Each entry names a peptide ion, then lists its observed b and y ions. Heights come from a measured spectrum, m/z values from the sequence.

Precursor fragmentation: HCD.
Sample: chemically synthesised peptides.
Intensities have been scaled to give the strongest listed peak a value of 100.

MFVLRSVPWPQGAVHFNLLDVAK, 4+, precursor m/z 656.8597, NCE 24
mz 147.11 h 2 id y1,
mz 218.15 h 2 id y2,
mz 279.12 h 11 id b2,
mz 317.22 h 4 id y3,
mz 367.70 h 1 id b6^2+,
mz 378.18 h 3 id b3,
mz 417.24 h 6 id b7^2+,
mz 465.77 h 20 id b8^2+,
mz 503.61 h 59 id y14^3+,
mz 528.80 h 2 id y9^2+,
mz 558.80 h 6 id b9^2+,
mz 597.99 h 21 id y16^3+,
mz 607.33 h 3 id b10^2+,
mz 618.33 h 2 id b16^3+,
mz 642.36 h 10 id y12^2+,
mz 706.39 h 6 id y13^2+,
mz 734.40 h 4 id b6,
mz 735.39 h 3 id b13^2+,
mz 749.75 h 5 id y20^3+,
mz 754.91 h 100 id y14^2+,
mz 782.77 h 24 id y21^3+,
mz 831.80 h 13 id y22^3+,
mz 833.47 h 29 id b7,
mz 847.95 h 6 id y15^2+,
mz 896.48 h 15 id y16^2+,
mz 1116.60 h 13 id b9

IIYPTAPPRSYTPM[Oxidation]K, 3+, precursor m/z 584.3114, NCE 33
mz 147.11 h 22 id y1,
mz 227.18 h 95 id b2,
mz 294.15 h 8 id y2,
mz 390.24 h 6 id b3,
mz 391.20 h 44 id y3,
mz 492.25 h 2 id y4,
mz 546.78 h 54 id y9^2+,
mz 582.30 h 34 id y10^2+,
mz 632.82 h 43 id y11^2+,
mz 681.35 h 100 id y12^2+,
mz 762.88 h 38 id y13^2+,
mz 819.42 h 2 id y14^2+,
mz 995.50 h 8 id y8,
mz 1092.55 h 43 id y9,
mz 1163.59 h 8 id y10,
mz 1264.64 h 12 id y11

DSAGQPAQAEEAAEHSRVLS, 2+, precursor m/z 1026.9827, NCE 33
mz 110.07 h 5 id imm. H,
mz 203.07 h 11 id b2,
mz 274.10 h 24 id b3,
mz 331.12 h 48 id b4,
mz 459.18 h 30 id b5,
mz 474.30 h 8 id y4,
mz 561.34 h 29 id y5,
mz 627.27 h 16 id b7,
mz 698.39 h 39 id y6,
mz 797.89 h 100 id y15^2+,
mz 826.37 h 11 id b9,
mz 827.44 h 27 id y7,
mz 898.47 h 35 id y8,
mz 917.92 h 9 id b18^2+,
mz 969.51 h 54 id y9,
mz 974.46 h 9 id b19^2+,
mz 1098.55 h 44 id y10,
mz 1227.60 h 40 id y11,
mz 1298.63 h 48 id y12,
mz 1426.69 h 11 id y13,
mz 1497.73 h 12 id y14,
mz 1594.78 h 32 id y15

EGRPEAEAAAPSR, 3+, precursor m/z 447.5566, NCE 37
mz 175.12 h 37 id y1,
mz 180.11 h 28 id y3^2+,
mz 215.62 h 3 id y4^2+,
mz 262.15 h 14 id y2,
mz 343.17 h 17 id b3,
mz 351.18 h 1 id y7^2+,
mz 359.20 h 100 id y3,
mz 385.18 h 4 id b7^2+,
mz 420.70 h 3 id b8^2+,
mz 430.24 h 62 id y4,
mz 440.23 h 5 id b4,
mz 501.28 h 66 id y5,
mz 569.27 h 25 id b5,
mz 572.32 h 43 id y6,
mz 606.31 h 3 id y12^2+,
mz 640.30 h 28 id b6,
mz 701.36 h 6 id y7,
mz 769.35 h 57 id b7,
mz 772.39 h 1 id y8,
mz 840.38 h 26 id b8,
mz 911.42 h 8 id b9

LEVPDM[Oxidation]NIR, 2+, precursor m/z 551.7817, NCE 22
mz 175.12 h 1 id y1,
mz 243.13 h 75 id b2,
mz 288.20 h 1 id y2,
mz 342.20 h 35 id b3,
mz 381.18 h 33 id y6^2+,
mz 402.25 h 1 id y3,
mz 430.72 h 48 id y7^2+,
mz 439.26 h 1 id b4,
mz 495.24 h 1 id y8^2+,
mz 549.28 h 2 id y4,
mz 554.28 h 1 id b5,
mz 664.31 h 2 id y5,
mz 701.32 h 1 id b6,
mz 761.36 h 100 id y6,
mz 815.36 h 1 id b7,
mz 860.43 h 19 id y7,
mz 928.44 h 1 id b8,
mz 989.47 h 1 id y8